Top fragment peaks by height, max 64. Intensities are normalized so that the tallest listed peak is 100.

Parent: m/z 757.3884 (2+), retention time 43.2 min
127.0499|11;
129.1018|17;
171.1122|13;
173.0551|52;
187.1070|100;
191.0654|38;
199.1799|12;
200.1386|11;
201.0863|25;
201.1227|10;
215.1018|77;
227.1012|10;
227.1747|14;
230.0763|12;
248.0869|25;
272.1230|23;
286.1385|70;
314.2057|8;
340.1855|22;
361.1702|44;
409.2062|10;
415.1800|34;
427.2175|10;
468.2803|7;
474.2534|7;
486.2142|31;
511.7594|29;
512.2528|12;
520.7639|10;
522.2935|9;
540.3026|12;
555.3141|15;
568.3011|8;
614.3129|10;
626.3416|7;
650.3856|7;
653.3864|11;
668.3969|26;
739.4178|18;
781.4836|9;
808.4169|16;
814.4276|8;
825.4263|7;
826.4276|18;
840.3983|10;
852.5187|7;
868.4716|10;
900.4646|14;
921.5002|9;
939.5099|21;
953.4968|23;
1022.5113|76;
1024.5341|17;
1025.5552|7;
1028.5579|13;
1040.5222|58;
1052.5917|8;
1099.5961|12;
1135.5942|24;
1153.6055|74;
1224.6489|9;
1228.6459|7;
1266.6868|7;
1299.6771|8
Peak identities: {"191.0654": "y2 +DG", "248.0869": "y3 +G", "361.1702": "y4 +L", "474.2534": "y5 +L", "900.4646": "y9", "1028.5579": "y10 +K", "1099.5961": "y11 +A", "1228.6459": "y12 +E", "1299.6771": "y13 +A", "215.1018": "b2 +DV", "286.1385": "b3 +A", "415.1800": "b4 +E", "486.2142": "b5 +A", "614.3129": "b6 +K", "840.3983": "b8 +PE", "953.4968": "b9 +L", "1040.5222": "b10 +S", "520.7639": "b10^2", "1153.6055": "b11 +L", "1266.6868": "b12 +L", "173.0551": "y2-H2O", "230.0763": "y3-H2O", "1022.5113": "b10-H2O", "511.7594": "b10-H2O^2", "512.2528": "b10-NH3^2", "1135.5942": "b11-H2O", "568.3011": "b11-H2O^2", "187.1070": "a2", "171.1122": "int(VA)", "199.1799": "int(LL-CO)", "200.1386": "int(AK)", "201.0863": "int(AE)", "201.1227": "int(LS)", "227.1012": "int(PE)", "227.1747": "int(LL)", "272.1230": "int(AEA)", "314.2057": "int(LSL)", "340.1855": "int(PEL)", "427.2175": "int(PELS)", "468.2803": "int(KPEL)", "540.3026": "int(PELSL)", "653.3864": "int(PELSLL)"}
Proposed peptide: DVAEAKPELSLLGDG
P(correct): 99%
Mods: none; Molecular formula: C65H108N16O25; Precursor error: -3.2 ppm; Cleavages seen: 11 of 14; Protein: Isoamyl acetate-hydrolyzing esterase 1 homolog (IAH1, Q2TAA2); Measured neutral mass: 1512.762 Da; Residues the ladder does not order: D1-V2, P7-E8, D14-G15

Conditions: The sample was prepared from Homo sapiens. Note that fragmentation was by HCD.